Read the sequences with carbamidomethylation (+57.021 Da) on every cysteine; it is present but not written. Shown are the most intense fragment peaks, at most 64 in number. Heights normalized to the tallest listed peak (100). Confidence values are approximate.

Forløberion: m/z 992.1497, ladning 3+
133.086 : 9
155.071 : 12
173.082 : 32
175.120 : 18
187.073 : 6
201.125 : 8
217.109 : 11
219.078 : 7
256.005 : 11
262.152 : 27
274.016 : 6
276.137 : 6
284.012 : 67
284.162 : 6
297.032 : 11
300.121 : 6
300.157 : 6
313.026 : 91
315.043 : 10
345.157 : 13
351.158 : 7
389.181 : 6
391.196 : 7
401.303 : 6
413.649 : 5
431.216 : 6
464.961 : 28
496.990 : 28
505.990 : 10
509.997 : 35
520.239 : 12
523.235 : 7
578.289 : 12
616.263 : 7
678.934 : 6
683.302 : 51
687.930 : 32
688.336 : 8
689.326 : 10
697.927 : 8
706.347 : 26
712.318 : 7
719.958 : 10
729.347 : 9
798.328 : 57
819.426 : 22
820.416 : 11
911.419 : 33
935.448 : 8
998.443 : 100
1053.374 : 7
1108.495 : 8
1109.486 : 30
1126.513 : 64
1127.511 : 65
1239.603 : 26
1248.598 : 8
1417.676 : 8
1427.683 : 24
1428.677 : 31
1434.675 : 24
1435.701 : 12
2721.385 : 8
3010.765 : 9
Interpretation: ISETFQLDSNLGEISTLQSLDYEESR
Estimated confidence: almost certain, 99%
Organism: Homo sapiens
Annotation: 175.120 = y1+, 262.152 = y2+, 391.196 = y3+, 520.239 = y4+, 683.302 = y5+, 798.328 = y6+, 911.419 = y7+, 998.443 = y8+, 1126.513 = y9+, 1239.603 = y10+, 1427.683 = y12+, 201.125 = b2+, 431.216 = b4+, 578.289 = b5+, 706.347 = b6+, 819.426 = b7+, 1248.598 = b11+, 1434.675 = b13+, 1108.495 = y9-H2O+, 1109.486 = y9-NH3+, 688.336 = b6-H2O+, 689.326 = b6-NH3+, 1417.676 = b13-NH3+, 187.073 = internal GE, 276.137 = internal FQ, 300.157 = internal LGE, 1127.511 = y9+ 13C, 1428.677 = y12+ 13C

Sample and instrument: Source organism: Homo sapiens. Peptides were produced with trypsin as the protease. MS/MS fragmentation: HCD.